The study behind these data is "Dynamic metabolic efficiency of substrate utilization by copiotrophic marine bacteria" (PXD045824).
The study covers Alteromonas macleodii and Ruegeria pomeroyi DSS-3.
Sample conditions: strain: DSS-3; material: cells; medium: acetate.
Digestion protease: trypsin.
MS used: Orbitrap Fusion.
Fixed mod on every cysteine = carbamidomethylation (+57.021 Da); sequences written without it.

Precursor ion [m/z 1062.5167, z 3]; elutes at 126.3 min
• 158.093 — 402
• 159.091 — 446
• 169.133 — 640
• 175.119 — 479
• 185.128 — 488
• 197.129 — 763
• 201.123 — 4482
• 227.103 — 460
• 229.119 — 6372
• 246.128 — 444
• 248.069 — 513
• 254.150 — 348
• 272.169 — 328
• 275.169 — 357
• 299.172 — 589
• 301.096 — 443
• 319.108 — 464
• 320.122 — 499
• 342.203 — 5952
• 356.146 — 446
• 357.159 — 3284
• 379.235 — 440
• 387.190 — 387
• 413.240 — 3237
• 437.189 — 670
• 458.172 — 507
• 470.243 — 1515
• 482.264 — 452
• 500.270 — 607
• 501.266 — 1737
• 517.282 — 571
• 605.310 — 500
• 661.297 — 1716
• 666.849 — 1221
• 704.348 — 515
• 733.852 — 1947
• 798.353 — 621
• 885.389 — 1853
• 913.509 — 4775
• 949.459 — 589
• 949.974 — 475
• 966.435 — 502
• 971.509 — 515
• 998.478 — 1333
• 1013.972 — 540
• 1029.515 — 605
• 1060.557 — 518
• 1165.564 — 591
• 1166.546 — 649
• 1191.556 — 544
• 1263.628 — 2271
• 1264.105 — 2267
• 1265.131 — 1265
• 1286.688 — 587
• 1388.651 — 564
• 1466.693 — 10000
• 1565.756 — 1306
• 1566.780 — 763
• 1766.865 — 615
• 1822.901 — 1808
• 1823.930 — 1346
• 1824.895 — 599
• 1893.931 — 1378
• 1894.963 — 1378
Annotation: 275.169 = y3, 501.266 = y5, 661.297 = y6, 798.353 = y7, 885.389 = y8, 998.478 = y9, 1466.693 = y13, 733.852 = y13++, 1565.756 = y14, 1822.901 = y17, 1893.931 = y18, 1165.564 = y21++, 1263.628 = y23++, 229.119 = b2, 342.203 = b3, 413.240 = b4, 500.270 = b5, 387.190 = y4-NH3, 482.264 = b5-H2O, 201.123 = a2, 169.133 = int PV-CO, 185.128 = int IA, 197.129 = int PV, 227.103 = int PE, 248.069 = int SC, 301.096 = int ASC-H2O, 319.108 = int ASC, 356.146 = int PEE, 357.159 = int CPV, 470.243 = int PVCL, 704.348 = int PVCLYA
Candidate peptides:
#1 DIIASCPVCLYAGSLVPEEILSHCPEGAK (0.99)
PTMs: only the fixed ones
Error: +1.2 ppm
Matched intensity: 69%
Backbone bonds with an ion: 16 of 28
Protein: Precorrin-4 C11-methyltransferase (cobM, Q5LPH7)
Protein positions: 22-50
Neutral mass: 3184.528 Da
Order not shown by the fragments: D1-I2, P7-V8, C9-Y11, G13-L15, P17-I20, P25-E26, G27-K29